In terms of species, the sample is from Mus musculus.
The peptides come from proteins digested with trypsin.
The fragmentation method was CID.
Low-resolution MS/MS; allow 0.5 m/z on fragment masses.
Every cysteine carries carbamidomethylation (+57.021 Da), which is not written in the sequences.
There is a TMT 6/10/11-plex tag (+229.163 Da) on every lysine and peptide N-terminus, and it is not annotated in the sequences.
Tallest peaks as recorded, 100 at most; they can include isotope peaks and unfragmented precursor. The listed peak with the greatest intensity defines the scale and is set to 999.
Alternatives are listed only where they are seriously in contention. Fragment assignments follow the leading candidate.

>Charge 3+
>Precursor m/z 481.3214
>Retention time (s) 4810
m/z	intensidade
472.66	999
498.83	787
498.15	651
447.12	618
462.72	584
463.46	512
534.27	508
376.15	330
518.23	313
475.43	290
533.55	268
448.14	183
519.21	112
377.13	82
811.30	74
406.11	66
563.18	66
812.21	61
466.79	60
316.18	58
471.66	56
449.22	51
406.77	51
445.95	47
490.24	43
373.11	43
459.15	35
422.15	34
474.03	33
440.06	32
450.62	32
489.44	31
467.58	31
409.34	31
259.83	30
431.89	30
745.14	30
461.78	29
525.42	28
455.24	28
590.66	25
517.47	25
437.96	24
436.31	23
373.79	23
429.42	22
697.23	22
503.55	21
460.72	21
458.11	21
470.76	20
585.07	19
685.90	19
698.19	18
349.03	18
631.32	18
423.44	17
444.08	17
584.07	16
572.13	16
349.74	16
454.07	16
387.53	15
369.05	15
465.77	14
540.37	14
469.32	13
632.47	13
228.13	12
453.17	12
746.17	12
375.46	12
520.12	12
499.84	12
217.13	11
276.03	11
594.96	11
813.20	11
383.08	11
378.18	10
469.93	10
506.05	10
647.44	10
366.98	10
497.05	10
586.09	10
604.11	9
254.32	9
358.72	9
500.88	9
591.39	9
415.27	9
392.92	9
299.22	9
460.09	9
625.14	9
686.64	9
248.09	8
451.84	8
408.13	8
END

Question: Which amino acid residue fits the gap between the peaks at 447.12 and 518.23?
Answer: Observed difference: 71.11. Matching residue: alanine (A). Residue mass: 71.04.

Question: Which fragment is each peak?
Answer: y4(2+) 316.18; y5(2+) 373.11; y1 376.15; y1 iso1 377.13; y2 447.12; y2 iso1 448.14; b6(2+) 462.72; precursor-H2O(3+) 475.43; b7(2+) 498.15; y3 518.23; y3 iso1 519.21; b8(2+) 534.27; b4 697.23; b5 811.30

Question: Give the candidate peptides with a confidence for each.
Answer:
* LQILNLAAK 99%

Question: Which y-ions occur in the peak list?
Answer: y1, y2, y3, y4 and y5.

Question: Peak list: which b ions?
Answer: b4, b5, b6, b7 and b8.